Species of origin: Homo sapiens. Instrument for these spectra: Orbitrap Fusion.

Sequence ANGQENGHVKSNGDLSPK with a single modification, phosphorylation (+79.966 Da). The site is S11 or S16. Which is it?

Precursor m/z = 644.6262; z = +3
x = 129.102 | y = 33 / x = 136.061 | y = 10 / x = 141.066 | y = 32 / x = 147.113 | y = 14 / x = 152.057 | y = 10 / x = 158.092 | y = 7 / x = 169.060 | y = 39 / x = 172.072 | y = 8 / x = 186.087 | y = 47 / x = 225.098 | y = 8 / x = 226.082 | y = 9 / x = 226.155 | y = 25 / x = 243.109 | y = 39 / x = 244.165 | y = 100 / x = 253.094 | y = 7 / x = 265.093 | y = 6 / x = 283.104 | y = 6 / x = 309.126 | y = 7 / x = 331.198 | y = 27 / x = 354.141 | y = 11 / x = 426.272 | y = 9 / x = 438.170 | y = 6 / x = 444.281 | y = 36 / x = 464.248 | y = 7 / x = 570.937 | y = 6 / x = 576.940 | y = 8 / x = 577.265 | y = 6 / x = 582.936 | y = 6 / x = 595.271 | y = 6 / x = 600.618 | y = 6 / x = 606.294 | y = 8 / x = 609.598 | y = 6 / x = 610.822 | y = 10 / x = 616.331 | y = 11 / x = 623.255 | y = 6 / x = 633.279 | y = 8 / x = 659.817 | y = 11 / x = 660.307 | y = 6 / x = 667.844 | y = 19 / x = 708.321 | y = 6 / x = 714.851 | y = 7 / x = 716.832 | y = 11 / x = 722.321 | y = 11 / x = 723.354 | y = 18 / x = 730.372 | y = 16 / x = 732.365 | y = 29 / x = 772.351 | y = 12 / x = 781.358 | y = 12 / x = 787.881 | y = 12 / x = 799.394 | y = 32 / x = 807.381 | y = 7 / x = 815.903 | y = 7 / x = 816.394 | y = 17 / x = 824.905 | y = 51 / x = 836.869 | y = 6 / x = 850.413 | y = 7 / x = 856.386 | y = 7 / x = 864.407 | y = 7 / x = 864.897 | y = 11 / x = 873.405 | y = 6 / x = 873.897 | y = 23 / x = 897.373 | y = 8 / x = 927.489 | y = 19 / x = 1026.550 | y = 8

Answer: S11 (ANGQENGHVKS[Phospho]NGDLSPK). y3 at 331.198, y4 at 444.281 and y7 at 730.372: consistent with S11, not with S16.

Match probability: 99%
Peak annotations: y1 = 147.113, y2 = 244.165, y3 = 331.198, y4 = 444.281, y6 = 616.331, y7 = 730.372, y8 = 897.373, y12++ = 659.817, y13++ = 716.832, y14++ = 781.358, y16++ = 873.897, y16+++ = 582.936, b2 = 186.087, b3 = 243.109, y1-H2O = 129.102, y2-H2O = 226.155, y4-H2O = 426.272, y8-H3PO4 = 799.394, y9-H3PO4 = 927.489, y9-H3PO4++ = 464.248, y10-H3PO4 = 1026.550, y12-H3PO4++ = 610.822, y13-H3PO4++ = 667.844, y13-NH3++ = 708.321, y14-H3PO4++ = 732.365, y14-H2O++ = 772.351, y15-NH3++ = 836.869, y16-H3PO4++ = 824.905, b2-NH3 = 169.060, b3-H2O = 225.098, b3-NH3 = 226.082, b4-NH3 = 354.141, a2 = 158.092, internal-NG = 172.072, internal-NGH = 309.126, internal-ENGH = 438.170, y12++ isotope = 660.307